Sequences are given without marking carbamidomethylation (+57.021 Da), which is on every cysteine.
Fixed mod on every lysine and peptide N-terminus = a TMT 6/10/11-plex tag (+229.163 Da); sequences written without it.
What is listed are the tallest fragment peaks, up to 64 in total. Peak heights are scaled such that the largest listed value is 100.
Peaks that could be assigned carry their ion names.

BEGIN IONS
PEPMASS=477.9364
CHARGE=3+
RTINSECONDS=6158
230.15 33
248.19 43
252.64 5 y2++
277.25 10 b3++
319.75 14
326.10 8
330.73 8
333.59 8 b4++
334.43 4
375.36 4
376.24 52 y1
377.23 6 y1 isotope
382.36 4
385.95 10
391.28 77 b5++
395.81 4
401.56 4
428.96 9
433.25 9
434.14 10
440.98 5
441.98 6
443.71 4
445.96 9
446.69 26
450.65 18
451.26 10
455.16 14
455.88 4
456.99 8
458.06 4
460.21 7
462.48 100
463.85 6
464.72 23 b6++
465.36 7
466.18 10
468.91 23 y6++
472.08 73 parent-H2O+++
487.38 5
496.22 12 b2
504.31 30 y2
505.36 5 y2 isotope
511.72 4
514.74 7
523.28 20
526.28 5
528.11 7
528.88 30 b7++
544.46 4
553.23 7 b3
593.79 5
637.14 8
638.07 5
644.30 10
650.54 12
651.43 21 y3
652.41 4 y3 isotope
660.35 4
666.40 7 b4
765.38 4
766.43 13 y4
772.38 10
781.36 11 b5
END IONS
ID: EHGLDFQK [0.99]
Formula: C59[13C]8H104N14[15N]2O18
Monoisotopic mass: 1430.7924 Da
Share of listed intensity explained: 45%
Backbone bonds with an ion: 6 of 7
Organism: Rattus norvegicus
Order not fixed by the main ion series: E1-H2

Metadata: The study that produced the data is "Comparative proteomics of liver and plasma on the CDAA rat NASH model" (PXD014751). The analysed material came from Rattus norvegicus. Proteolysis was carried out with trypsin. Instrument: Orbitrap Fusion Lumos (fragmentation by CID). Fragments were measured at unit resolution, so match them within 0.5 m/z.